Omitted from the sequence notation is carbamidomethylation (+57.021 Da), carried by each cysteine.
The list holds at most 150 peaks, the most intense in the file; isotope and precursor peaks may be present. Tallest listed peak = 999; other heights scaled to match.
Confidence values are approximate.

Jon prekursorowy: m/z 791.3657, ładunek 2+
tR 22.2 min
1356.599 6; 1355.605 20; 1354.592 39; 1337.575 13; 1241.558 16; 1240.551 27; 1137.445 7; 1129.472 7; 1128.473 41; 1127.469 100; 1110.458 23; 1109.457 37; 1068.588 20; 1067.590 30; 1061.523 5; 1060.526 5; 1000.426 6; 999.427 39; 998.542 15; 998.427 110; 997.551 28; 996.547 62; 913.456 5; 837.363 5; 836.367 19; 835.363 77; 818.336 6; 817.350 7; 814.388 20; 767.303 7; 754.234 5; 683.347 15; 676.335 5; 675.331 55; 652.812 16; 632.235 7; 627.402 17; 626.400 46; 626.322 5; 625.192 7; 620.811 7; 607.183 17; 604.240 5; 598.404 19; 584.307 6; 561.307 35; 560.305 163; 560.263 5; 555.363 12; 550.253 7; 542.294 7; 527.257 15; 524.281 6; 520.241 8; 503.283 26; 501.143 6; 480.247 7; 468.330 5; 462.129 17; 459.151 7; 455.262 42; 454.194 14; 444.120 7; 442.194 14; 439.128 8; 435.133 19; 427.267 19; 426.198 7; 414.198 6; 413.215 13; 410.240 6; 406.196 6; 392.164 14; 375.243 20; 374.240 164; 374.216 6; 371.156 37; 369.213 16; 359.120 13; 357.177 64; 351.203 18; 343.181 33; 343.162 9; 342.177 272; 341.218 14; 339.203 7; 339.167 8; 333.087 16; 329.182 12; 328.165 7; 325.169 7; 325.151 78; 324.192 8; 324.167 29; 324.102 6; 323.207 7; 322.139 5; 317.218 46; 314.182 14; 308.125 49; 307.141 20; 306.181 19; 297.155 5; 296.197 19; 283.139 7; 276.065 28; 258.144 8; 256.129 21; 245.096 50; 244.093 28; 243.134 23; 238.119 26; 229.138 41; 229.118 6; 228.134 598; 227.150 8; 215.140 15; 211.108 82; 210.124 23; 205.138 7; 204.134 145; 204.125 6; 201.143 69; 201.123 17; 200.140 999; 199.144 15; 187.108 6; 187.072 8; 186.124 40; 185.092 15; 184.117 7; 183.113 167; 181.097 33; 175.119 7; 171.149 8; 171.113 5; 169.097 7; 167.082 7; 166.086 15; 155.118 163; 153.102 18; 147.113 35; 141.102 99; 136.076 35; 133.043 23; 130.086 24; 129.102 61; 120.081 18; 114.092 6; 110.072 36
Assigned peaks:
147.113	y1 +K
204.134	y2 +G
317.218	y3 +L
374.240	y4 +G
503.283	y5 +E
560.305	y6 +G
675.331	y7 +D
835.363	y8 +C
998.427	y9 +Y
1127.469	y10 +E
1240.551	y11 +I
1354.592	y12 +N
228.134	b2 +NI
342.177	b3 +N
455.262	b4 +I
584.307	b5 +E
129.102	y1-H2O
130.086	y1-NH3
186.124	y2-H2O
187.108	y2-NH3
542.294	y6-H2O
817.350	y8-H2O
818.336	y8-NH3
1109.457	y10-H2O
1337.575	y12-NH3
210.124	b2-H2O
211.108	b2-NH3
324.167	b3-H2O
325.151	b3-NH3
200.140	a2
314.182	a3
427.267	a4
171.113	internal GL
187.072	internal GE
215.140	internal IE-CO
243.134	internal IE
244.093	internal GEG
276.065	internal CD
324.102	internal YC
333.087	internal CDG
339.167	internal NIE-H2O
341.218	internal INI
357.177	internal NIE
359.120	internal DGEG
406.196	internal IEY
439.128	internal YCD
462.129	internal CDGE
520.241	internal NIEY
133.043	immonium C(cam)
136.076	immonium Y
201.143	a2 isotope
205.138	y2 isotope
229.138	b2 isotope
325.169	b3-H2O isotope
343.181	b3 isotope
375.243	y4 isotope
561.307	y6 isotope
676.335	y7 isotope
836.367	y8 isotope
837.363	y8 2nd isotope
999.427	y9 isotope
1000.426	y9 2nd isotope
1110.458	y10-H2O isotope
1128.473	y10 isotope
1129.472	y10 2nd isotope
1241.558	y11 isotope
1355.605	y12 isotope
1356.599	y12 2nd isotope
Best candidate: NINIEYCDGEGLGK
Match probability: 99%
Modifications: only the fixed ones | Formula: C66H104N18O25S | Calculated mass: 1580.7141 Da | Explained intensity: 72% | Protein match: Lipoprotein (DYL72_12355, A0A191W2H8) | Residues: 73-86 | Protein's organism: Vibrio anguillarum | Observed mass: 1580.717 Da | Order not fixed by the main ion series: N1-I2
Probable second peptide in the scan: RVVISAPSADAPM(ox)FVMGVNHEK, charge 3, m/z 791.07; its peaks: y3 413.215, b4 468.330, y4 527.257, b5 555.363, y5 626.322, b6 626.400, y6 683.347, y7 814.388, y8 913.456, b10 996.547, y9 1060.526, b11 1067.590

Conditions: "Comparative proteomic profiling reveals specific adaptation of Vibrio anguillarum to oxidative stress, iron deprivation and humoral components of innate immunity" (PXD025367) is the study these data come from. The sample analysed here came from Vibrio anguillarum. Enzyme: trypsin. Instrument: Q Exactive, HCD.